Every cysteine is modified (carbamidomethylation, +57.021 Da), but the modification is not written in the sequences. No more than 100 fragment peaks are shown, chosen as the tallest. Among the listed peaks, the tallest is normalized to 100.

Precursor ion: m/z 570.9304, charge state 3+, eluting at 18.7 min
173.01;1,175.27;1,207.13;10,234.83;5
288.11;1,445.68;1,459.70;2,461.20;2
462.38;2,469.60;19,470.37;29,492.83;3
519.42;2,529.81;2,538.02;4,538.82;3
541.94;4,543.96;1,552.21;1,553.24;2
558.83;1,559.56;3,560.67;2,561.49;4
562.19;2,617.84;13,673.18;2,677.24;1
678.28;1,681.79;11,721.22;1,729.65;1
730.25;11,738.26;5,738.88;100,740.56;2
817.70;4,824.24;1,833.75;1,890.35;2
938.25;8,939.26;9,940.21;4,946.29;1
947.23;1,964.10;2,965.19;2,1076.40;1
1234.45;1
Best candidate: SFNQSAWGEENGKEK
Reliability: very strong, 99%
Modifications: none
Molecular formula: C73H107N21O27
Theoretical neutral mass: 1709.7645 Da
Precursor mass error: +2.8 ppm
Matched intensity: 51%
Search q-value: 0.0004
Source protein: Nucleoside-binding protein (C8U37_10728, A0A2T5ILG2)
Position in protein: 63-77
Neutral mass: 1709.769 Da
Assigned peaks:
y11++	617.84
y12++	681.79
y13++	738.88
y14+++	541.94
a2	207.13
y13-H2O++ or y13-NH3++	730.25

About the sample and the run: Sample: Trichococcus patagoniensis. Sample details: strain: DSM 18806T; material: cells; treatment: growth at 0 °C; extract: French press lysate, in-gel tryptic digest; fraction: gel slice b. The proteins underwent trypsin digestion. Instrument used: LTQ Orbitrap. Fragmentation used: CID. The fragment scans are low resolution (about ±0.5 m/z).